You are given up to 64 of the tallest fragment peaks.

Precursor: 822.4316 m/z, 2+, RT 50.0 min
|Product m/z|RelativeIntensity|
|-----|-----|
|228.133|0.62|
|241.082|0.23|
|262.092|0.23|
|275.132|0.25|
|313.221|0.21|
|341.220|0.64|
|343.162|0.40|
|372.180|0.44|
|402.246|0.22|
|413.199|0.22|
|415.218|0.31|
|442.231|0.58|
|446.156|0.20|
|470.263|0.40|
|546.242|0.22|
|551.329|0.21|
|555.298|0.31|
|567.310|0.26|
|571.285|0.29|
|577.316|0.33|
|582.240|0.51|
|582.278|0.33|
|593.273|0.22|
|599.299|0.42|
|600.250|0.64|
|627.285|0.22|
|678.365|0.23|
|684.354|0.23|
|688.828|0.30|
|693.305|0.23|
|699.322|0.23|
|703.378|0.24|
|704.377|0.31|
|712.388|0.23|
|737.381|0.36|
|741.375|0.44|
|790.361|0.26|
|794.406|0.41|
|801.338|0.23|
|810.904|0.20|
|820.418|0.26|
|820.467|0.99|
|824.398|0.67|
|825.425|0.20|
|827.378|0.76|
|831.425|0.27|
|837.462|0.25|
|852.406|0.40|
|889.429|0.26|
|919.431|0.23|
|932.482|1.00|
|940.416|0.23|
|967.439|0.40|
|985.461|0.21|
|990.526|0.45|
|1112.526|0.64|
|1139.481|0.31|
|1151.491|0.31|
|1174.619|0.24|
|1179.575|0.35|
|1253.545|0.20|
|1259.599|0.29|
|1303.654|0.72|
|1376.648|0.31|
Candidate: NLIEEITQDSVNLR
ID confidence: confident, 99%
Not ruled out: none
Chemical formula: C69H118N20O26
Precursor error: -2.4 ppm
Share of listed intensity explained: 26%
Cleavages seen: 8 of 13
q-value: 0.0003
Order not shown by the fragments: N1-L2, D9-V11, N12-R14
Peaks accounted for: 228.133: b2, 313.221: a3, 341.220: b3, 372.180: IEE internal, 402.246: y3, 470.263: b4, 582.278: b5-NH3, 599.299: b5, 703.378: y6, 712.388: b6, 831.425: y7, 932.482: y8, 1174.619: y10, 1303.654: y11

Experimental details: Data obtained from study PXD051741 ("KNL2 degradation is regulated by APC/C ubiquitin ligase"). Biological source: Arabidopsis thaliana. Sample conditions: extract: IgG bead affinity purification, in-gel tryptic digest. Proteolysis: trypsin. What were the spectra measured on? maXis.